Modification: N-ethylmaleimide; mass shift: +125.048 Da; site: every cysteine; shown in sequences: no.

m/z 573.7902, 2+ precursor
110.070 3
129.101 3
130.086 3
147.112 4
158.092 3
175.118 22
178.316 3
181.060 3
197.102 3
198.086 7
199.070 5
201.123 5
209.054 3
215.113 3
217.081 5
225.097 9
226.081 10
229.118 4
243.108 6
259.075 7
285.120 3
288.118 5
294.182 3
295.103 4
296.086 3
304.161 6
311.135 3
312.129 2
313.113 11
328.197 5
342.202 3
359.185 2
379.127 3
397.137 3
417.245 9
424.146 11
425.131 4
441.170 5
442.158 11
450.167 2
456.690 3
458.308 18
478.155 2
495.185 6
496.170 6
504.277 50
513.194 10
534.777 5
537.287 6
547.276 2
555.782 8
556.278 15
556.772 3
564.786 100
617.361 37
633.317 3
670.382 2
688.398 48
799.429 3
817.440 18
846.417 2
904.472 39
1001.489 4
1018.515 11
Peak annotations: 158.09: y1-NH3, 175.12: y1, 199.07: SE-H2O internal, 201.12: LS internal, 215.11: a2, 217.08: SE internal, 225.10: b2-H2O, 226.08: b2-NH3, 243.11: b2, 288.12: SEA internal, 304.16: y2, 312.13: b3-H2O, 313.11: b3-NH3, 417.25: y3, 441.17: b4-H2O, 442.16: b4-NH3, 504.28: y4, 513.19: b5-NH3, 564.79: prec-H2O++, 617.36: y5, 670.38: y6-H2O, 688.40: y6, 799.43: y7-H2O, 817.44: y7, 904.47: y8, 1001.49: y9-NH3, 1018.52: y9
Likeliest peptide: QNSEALSLER (prob. 99%)
Modified residues: none; Calculated monoisotopic mass: 1145.5677 Da; Precursor mass error: -1.6 ppm; Matched intensity: 72%; Precursor neutral mass: 1145.566 Da; Order not fixed by the main ion series: none

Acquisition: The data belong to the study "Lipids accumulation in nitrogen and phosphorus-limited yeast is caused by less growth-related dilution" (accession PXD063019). Organisms in this study: Yarrowia lipolytica and Rhodotorula toruloides. Recorded for this sample: strain: IFO0880; material: cells; method: label-free data-dependent acquisition, Orbitrap Fusion Lumos. enzyme=trypsin. Fragment ions were generated by HCD.